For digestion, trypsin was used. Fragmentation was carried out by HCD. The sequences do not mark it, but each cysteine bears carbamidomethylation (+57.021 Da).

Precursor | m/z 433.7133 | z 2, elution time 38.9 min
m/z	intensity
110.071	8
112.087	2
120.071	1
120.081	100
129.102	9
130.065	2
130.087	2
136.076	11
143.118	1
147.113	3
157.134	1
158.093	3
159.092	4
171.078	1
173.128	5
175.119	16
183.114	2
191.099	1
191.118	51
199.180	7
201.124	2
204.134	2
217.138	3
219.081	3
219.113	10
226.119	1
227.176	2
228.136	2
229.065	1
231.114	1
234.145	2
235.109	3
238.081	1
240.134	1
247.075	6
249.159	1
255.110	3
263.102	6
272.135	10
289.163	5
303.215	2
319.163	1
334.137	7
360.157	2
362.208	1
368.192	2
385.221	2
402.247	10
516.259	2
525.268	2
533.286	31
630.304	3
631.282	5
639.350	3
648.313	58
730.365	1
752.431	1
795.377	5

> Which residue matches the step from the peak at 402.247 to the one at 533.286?
The match is methionine (M): gap 131.039, residue mass 131.040.

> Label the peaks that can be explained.
175.119 is y1; 289.163 is y2; 402.247 is y3; 533.286 is y4; 648.313 is y5; 795.377 is y6; 219.113 is b2; 334.137 is b3; 158.093 is y1-17; 272.135 is y2-17; 385.221 is y3-17; 516.259 is y4-17; 630.304 is y5-18; 631.282 is y5-17; 191.118 is a2; 219.081 is int. DM-28; 228.136 is int. IN; 235.109 is int. FD-28; 247.075 is int. DM; 263.102 is int. FD; 360.157 is int. DMI; 112.087 is imm. R-17; 120.081 is imm. F

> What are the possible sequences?
1. AFDMINR: near certain

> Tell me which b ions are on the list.
b2 and b3.